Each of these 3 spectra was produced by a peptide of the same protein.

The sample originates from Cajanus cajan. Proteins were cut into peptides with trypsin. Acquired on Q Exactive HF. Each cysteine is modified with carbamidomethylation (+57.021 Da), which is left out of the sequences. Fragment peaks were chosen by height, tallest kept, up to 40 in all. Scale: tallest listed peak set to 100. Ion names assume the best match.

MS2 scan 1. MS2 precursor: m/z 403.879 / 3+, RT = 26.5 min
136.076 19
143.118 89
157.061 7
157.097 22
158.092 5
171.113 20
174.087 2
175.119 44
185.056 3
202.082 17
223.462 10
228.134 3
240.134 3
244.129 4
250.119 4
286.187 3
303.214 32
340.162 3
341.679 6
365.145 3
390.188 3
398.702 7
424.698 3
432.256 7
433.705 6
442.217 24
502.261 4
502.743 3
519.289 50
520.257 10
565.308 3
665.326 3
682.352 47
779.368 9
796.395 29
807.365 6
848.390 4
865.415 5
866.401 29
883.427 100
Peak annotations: 175.119 [y1 +R], 303.214 [y2 +K], 432.256 [y3 +E], 519.289 [y4 +S], 682.352 [y5 +Y], 341.679 [y5^2], 796.395 [y6 +N], 398.702 [y6^2], 883.427 [y7 +S], 442.217 [y7^2], 520.257 [y9^2 +GV], 171.113 [b2 +AV], 228.134 [b3 +G], 158.092 [y1-17], 286.187 [y2-17], 502.261 [y4-17], 665.326 [y5-17], 779.368 [y6-17], 390.188 [y6-17^2], 865.415 [y7-18], 866.401 [y7-17], 433.705 [y7-17^2], 143.118 [a2], 157.097 [internal VG], 174.087 [internal SN-28], 202.082 [internal SN], 244.129 [internal GVS], 365.145 [internal SNY], 136.076 [immonium Y]
Assignment: AVGVSNYSEKR (prob. 0.99)

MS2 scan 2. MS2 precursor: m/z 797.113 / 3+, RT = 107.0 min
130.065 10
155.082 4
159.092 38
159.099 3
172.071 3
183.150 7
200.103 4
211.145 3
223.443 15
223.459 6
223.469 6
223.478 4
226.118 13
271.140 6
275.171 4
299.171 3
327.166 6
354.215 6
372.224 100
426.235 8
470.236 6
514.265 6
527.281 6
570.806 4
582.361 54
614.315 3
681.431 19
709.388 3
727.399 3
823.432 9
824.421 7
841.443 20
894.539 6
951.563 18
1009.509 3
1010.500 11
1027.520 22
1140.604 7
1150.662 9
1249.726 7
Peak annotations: 275.171 [y3 +GAK], 372.224 [y4 +P], 582.361 [y6 +PI], 681.431 [y7 +V], 894.539 [y9 +NV], 951.563 [y10 +G], 1150.662 [y12 +AQ], 1249.726 [y13 +V], 527.281 [b5], 614.315 [b6 +S], 727.399 [b7 +L], 841.443 [b8 +N], 1027.520 [b9 +W], 1140.604 [b10 +L], 354.215 [y4-18], 709.388 [b7-18], 823.432 [b8-18], 824.421 [b8-17], 1009.509 [b9-18], 1010.500 [b9-17], 155.082 [internal PG], 172.071 [internal GN], 183.150 [internal PI-28], 200.103 [internal AQ], 211.145 [internal PI], 226.118 [internal PGA], 271.140 [internal GNV], 299.171 [internal VAQ], 327.166 [internal PTQ], 426.235 [internal PTQV], 159.092 [immonium W]
Assignment: TPTQVSLNWLVAQGNVVPIPGAK (prob. 0.98)

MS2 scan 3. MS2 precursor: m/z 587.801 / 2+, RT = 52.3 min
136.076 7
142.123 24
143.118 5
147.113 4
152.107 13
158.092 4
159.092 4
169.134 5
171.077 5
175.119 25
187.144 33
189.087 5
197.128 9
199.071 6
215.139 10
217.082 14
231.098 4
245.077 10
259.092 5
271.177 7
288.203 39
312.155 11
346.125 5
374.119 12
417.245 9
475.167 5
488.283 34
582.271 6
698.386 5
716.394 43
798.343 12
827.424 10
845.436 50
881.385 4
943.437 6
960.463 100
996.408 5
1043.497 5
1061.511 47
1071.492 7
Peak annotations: 175.119 [y1 +R], 288.203 [y2 +L], 417.245 [y3 +E], 488.283 [y4 +A], 716.394 [y6 +EV], 845.436 [y7 +E], 960.463 [y8 +D], 1061.511 [y9 +T], 215.139 [b2 +LT], 158.092 [y1-17], 271.177 [y2-17], 698.386 [y6-18], 827.424 [y7-18], 943.437 [y8-17], 1043.497 [y9-18], 197.128 [b2-18], 312.155 [b3-18], 187.144 [a2], 189.087 [internal TD-28], 199.071 [internal TD-18], 217.082 [internal TD], 231.098 [internal EE-28], 245.077 [internal DE], 259.092 [internal EE], 346.125 [internal TDE], 374.119 [internal DEE], 475.167 [internal TDEE]
Assignment: LTDEEVAELR (prob. 0.99)

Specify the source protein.
NADP-dependent oxidoreductase domain-containing protein (KK1_035555, A0A151RKD6).

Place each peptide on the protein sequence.
AVGVSNYSEKR (195-205), TPTQVSLNWLVAQGNVVPIPGAK (304-326), LTDEEVAELR (342-351).

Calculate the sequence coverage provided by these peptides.
44 of 368 amino acid residues (12%).